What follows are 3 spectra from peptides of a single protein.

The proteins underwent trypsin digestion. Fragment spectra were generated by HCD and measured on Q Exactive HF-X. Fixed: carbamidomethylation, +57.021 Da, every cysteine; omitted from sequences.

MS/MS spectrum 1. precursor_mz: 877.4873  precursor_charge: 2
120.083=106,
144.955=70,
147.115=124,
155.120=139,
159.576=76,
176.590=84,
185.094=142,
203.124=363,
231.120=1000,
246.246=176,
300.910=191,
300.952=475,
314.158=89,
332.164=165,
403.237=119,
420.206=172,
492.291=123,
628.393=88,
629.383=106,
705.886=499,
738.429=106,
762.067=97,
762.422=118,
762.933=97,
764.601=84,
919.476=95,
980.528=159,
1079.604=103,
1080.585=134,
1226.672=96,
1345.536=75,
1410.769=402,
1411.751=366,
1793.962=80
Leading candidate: VMIPSFVNQFVMTLK 99%
Peak labels: 120.083 (imm(F)) | 147.115 (y1) | 185.094 (int(PS)) | 203.124 (a2) | 231.120 (b2) | 332.164 (int(PSF)) | 492.291 (y4) | 705.886 (y12++) | 738.429 (y6) | 762.422 (y13++) | 980.528 (y8) | 1079.604 (y9) | 1226.672 (y10) | 1410.769 (y12)

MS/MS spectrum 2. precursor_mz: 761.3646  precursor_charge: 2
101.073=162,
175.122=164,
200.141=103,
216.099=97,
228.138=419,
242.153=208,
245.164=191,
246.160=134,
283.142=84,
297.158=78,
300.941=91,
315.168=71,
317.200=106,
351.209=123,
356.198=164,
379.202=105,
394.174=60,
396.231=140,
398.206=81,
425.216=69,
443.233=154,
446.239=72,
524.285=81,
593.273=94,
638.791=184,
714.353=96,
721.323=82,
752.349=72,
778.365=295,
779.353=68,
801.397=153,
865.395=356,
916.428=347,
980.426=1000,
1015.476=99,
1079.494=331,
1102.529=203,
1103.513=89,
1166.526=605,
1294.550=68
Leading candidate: GGIQSVDSGQM[Oxidation]EAAR 99%
Peak labels: 101.073 (imm(Q)) | 175.122 (y1) | 200.141 (a3) | 216.099 (int(QS)) | 228.138 (b3) | 242.153 (int(IQ)) | 246.160 (y2) | 317.200 (y3) | 356.198 (b4) | 425.216 (b5-H2O) | 443.233 (b5) | 446.239 (y4) | 524.285 (b6-H2O) | 593.273 (y5) | 638.791 (y12-H2O++) | 752.349 (parent-H2O++) | 778.365 (y7) | 801.397 (b9) | 865.395 (y8) | 916.428 (y9-CH4SO) | 980.426 (y9) | 1079.494 (y10) | 1102.529 (y11-CH4SO) | 1166.526 (y11)

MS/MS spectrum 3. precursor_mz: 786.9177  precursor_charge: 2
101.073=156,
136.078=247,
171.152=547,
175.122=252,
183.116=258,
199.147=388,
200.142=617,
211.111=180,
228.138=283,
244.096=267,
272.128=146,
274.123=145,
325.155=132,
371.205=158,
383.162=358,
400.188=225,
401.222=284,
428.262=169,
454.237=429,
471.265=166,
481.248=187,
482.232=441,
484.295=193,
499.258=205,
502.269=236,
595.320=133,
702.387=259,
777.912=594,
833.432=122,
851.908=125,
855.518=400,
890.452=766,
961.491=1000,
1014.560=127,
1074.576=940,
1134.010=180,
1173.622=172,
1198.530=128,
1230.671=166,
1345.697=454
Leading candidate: QVDGVIAGMSITPER 99%
Peak labels: 101.073 (a1) | 175.122 (y1) | 200.142 (a2) | 211.111 (b2-NH3) | 228.138 (b2) | 272.128 (int(VDG)) | 325.155 (b3-H2O) | 383.162 (b4-NH3) | 400.188 (b4) | 401.222 (y3) | 471.265 (a5) | 481.248 (y9++) | 482.232 (b5-NH3) | 499.258 (b5) | 502.269 (y4) | 595.320 (b6-NH3) | 702.387 (y6) | 777.912 (parent-H2O++) | 833.432 (y7) | 890.452 (y8) | 961.491 (y9) | 1074.576 (y10) | 1230.671 (y12) | 1345.697 (y13)

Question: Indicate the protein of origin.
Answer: Glutamine ABC transporter substrate-binding protein GlnH (BTBSAS_90038, A0A1D2L6T5, Brochothrix thermosphacta).

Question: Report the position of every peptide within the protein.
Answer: QVDGVIAGMSITPER (91-105), GGIQSVDSGQMEAAR (608-622), VMIPSFVNQFVMTLK (643-657).

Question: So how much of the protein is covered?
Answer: 45 of 720 residues covered (6%).